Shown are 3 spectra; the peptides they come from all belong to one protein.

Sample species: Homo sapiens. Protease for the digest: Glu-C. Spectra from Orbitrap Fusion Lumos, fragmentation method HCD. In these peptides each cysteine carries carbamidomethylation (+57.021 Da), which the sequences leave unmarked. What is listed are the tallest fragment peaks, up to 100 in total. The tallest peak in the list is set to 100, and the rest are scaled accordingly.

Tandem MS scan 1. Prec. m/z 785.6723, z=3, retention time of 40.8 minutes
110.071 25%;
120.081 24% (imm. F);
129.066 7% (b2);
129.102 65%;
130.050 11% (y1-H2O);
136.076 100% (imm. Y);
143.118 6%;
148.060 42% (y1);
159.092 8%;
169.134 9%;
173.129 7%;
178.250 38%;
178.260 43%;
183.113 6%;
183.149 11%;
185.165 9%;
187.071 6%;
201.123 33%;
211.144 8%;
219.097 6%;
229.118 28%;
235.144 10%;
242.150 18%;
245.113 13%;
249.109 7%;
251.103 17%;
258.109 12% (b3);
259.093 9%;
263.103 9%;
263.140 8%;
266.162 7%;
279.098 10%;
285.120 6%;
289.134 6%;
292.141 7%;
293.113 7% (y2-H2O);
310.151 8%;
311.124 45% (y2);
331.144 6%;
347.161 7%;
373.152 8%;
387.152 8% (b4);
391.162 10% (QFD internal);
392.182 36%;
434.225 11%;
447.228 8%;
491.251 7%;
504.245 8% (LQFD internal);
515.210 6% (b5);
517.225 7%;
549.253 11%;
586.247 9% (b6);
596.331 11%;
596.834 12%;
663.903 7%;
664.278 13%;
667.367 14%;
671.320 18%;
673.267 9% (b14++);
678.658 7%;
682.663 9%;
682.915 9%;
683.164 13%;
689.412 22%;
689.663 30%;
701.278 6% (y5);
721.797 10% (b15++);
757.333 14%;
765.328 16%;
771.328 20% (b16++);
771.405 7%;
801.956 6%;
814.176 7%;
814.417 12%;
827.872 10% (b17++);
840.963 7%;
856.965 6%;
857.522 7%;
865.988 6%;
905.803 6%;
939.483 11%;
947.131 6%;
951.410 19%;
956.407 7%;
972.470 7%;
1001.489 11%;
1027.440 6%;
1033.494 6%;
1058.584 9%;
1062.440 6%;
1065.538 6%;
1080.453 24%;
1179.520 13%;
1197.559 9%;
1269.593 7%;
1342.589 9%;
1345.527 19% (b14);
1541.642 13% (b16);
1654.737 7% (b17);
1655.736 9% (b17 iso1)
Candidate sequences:
- AGEEQAGDDRDSGGPVLQFDYE (almost certain)

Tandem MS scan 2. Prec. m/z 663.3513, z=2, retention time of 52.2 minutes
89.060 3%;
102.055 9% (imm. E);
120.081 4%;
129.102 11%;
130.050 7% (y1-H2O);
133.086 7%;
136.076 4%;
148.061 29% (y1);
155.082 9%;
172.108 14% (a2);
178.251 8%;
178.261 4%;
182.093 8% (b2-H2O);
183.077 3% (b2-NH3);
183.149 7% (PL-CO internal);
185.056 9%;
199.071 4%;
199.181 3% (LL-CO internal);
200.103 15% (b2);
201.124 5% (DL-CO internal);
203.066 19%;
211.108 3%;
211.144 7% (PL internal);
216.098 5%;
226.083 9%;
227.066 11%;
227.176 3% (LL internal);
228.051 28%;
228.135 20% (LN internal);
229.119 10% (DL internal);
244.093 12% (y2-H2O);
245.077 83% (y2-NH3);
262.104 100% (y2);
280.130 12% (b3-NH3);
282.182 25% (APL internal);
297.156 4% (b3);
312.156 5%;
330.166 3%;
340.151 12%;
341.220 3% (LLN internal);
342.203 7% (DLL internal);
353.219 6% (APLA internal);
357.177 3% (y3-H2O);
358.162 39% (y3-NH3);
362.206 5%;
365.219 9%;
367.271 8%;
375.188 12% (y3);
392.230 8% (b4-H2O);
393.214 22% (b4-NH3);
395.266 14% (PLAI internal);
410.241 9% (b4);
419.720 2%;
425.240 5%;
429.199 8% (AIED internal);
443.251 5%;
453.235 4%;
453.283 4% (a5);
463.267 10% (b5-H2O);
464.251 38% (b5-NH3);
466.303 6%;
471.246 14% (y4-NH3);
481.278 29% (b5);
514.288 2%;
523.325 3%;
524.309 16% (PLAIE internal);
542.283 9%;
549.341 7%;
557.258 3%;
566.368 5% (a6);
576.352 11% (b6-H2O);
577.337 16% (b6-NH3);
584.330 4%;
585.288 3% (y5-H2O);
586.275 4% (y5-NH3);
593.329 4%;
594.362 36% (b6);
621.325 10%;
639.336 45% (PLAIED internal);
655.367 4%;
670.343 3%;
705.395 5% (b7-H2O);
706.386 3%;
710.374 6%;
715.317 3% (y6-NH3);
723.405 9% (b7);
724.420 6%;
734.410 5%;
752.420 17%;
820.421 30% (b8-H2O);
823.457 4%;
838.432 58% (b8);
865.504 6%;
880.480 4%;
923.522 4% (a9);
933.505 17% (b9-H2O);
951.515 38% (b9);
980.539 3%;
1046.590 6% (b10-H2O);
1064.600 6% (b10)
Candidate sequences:
- QAPLAIEDLLNE (almost certain)

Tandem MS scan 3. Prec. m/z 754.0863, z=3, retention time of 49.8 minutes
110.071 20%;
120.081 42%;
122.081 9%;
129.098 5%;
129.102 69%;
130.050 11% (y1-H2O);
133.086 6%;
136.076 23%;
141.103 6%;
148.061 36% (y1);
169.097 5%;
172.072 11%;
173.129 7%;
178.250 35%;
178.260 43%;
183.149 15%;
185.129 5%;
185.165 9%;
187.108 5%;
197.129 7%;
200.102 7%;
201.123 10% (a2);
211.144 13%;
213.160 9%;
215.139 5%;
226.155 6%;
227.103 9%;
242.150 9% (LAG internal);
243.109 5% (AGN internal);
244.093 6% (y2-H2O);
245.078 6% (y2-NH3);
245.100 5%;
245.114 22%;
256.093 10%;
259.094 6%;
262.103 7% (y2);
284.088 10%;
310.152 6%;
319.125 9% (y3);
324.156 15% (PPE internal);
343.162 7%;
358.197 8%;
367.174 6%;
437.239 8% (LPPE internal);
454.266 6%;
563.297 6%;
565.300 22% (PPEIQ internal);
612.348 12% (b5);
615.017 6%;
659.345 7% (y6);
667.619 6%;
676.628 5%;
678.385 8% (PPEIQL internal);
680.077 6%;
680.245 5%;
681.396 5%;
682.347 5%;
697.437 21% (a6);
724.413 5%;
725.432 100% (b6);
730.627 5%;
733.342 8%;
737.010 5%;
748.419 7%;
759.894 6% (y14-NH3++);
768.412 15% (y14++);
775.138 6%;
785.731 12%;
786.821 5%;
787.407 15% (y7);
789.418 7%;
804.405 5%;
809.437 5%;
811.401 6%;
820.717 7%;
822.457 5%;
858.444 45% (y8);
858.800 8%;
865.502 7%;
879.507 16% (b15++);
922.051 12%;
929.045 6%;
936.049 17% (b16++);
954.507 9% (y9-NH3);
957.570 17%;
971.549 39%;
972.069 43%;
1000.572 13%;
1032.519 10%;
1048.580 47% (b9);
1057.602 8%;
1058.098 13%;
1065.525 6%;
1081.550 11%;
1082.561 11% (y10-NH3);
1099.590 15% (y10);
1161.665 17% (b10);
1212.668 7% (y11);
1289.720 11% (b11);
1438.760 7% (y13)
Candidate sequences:
- (+42.01)-VSRVQLPPEIQLAQRLAGNE (almost certain)

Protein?
Ribosomal RNA processing protein 1 homolog A (RRP1, P56182).

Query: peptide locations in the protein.
VSRVQLPPEIQLAQRLAGNE (2-21), QAPLAIEDLLNE (224-235), AGEEQAGDDRDSGGPVLQFDYE (280-301).

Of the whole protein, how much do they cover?
The covered part amounts to 54 of 461 residues (12%).